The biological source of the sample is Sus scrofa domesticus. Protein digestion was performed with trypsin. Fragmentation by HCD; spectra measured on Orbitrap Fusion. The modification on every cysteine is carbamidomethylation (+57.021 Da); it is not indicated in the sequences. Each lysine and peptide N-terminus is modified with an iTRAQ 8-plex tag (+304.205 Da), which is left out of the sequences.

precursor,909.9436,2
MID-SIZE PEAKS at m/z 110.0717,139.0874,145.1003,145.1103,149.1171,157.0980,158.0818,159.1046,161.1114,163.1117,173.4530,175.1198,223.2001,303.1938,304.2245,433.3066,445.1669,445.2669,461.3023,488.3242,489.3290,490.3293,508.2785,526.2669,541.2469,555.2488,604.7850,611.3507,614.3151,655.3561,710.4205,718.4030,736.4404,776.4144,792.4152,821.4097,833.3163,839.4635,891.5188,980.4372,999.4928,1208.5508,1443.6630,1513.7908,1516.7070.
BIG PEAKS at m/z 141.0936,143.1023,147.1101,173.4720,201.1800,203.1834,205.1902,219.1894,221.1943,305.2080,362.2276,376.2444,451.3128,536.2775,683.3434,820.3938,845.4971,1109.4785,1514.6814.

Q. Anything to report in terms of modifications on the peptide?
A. No.

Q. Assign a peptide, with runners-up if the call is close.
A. ACFHCEVCK
Confidence: confident

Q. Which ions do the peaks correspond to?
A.
- y1, 451.3128
- y2, 611.3507
- y3, 710.4205
- y4, 839.4635
- y5, 999.4928
- y8, 1443.6630
- b1, 376.2444
- b2, 536.2775
- b3, 683.3434
- b4, 820.3938
- b5, 980.4372
- b6, 1109.4785
- b6^2, 555.2488
- b7, 1208.5508
- b7^2, 604.7850
- y1-H2O, 433.3066
- a2, 508.2785
- a3, 655.3561
- a4, 792.4152
- int(CFH), 445.1669
- imm. H, 110.0717

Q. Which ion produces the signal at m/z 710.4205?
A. The peak at m/z 710.4205 comes from y3, that is, the last 3 residues (VCK), charge 1+.